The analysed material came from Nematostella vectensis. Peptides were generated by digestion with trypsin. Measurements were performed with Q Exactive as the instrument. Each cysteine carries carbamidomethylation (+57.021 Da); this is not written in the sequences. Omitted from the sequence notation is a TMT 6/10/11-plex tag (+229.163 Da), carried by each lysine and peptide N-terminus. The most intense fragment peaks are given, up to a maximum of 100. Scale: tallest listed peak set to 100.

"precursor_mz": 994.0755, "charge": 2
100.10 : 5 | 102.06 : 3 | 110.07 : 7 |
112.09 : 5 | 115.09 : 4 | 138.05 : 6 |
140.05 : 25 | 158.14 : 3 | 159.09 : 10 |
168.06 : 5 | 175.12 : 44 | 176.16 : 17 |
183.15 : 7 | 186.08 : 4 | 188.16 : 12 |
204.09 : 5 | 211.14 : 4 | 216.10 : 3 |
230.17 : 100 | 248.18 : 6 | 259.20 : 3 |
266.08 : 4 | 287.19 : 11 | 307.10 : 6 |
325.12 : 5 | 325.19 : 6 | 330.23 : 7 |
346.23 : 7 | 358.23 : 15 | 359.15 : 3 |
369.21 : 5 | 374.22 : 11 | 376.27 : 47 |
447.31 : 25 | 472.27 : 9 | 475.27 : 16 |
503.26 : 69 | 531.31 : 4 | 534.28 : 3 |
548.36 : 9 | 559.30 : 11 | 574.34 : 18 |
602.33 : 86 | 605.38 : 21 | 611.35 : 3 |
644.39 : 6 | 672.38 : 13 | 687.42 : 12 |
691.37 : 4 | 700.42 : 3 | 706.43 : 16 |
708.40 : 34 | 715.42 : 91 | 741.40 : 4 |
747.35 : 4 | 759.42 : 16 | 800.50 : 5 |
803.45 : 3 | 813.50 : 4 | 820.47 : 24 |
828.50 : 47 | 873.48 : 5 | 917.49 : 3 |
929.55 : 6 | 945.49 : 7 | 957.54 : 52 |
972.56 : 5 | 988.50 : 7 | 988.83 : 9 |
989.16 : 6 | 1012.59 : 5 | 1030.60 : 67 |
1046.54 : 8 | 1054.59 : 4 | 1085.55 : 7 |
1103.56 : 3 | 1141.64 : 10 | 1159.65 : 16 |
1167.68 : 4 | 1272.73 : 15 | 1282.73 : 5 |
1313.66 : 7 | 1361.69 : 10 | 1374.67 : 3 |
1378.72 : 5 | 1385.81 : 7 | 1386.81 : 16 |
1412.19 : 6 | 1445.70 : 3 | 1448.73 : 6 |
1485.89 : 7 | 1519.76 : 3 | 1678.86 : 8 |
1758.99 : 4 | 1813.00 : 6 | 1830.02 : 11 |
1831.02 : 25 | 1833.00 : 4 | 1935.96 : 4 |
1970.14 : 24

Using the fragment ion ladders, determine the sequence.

The precursor is at m/z 994.0755, its charge is 2+, and its neutral mass is 1986.136 Da.

y ions read from the C-terminal end; the starting point is water plus a proton (19.018):
y1 376.27: +357.25 = K(+229.16)
y2 447.31: +71.04 = A
y3 548.36: +101.05 = T
y4 605.38: +57.02 = G
y5 706.43: +101.05 = T
y6 820.47: +114.04 = N
y8 1030.60: +210.13 = a mass that would fit L/I + P
y9 1159.65: +129.05 = E
y10 1272.73: +113.08 = L/I
y11 1385.81: +113.08 = L/I
How far from the last y ion to MH+? 601.33 = a gap consistent with W + W, after taking off the terminal +229.16

We read the b series from the N-terminus, starting from a proton (1.007):
b1 287.19: +286.18 = G with the terminal +229.16
b2 374.22: +87.03 = S
b3 503.26: +129.04 = E
b4 602.33: +99.07 = V
b5 715.42: +113.09 = L/I
b6 828.50: +113.08 = L/I
b7 957.54: +129.04 = E
b8 1054.59: +97.05 = P
b9 1167.68: +113.09 = L/I

Answer: the peptide is GSEVIIEPINTGTAK, with calculated mass 1986.140 Da. Telling L from I takes more than these masses.

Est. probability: 99%
Peak annotations:
Imm-E: 102.06
internal PI-CO: 183.15
internal PI: 211.14
internal NT: 216.10
cleaved tag: 230.17
a1: 259.20
b1: 287.19
internal PIN: 325.19
a2: 346.23
b2: 374.22
y1: 376.27
y2: 447.31
a3: 475.27
b3: 503.26
y3: 548.36
a4: 574.34
b4: 602.33
y4: 605.38
a5: 687.42
y5: 706.43
b5: 715.42
a6: 800.50
y6-NH3: 803.45
y6: 820.47
b6: 828.50
a7: 929.55
b7: 957.54
y8-H2O: 1012.59
y8: 1030.60
b8: 1054.59
y9-H2O: 1141.64
y9: 1159.65
b9: 1167.68
y10: 1272.73
y11: 1385.81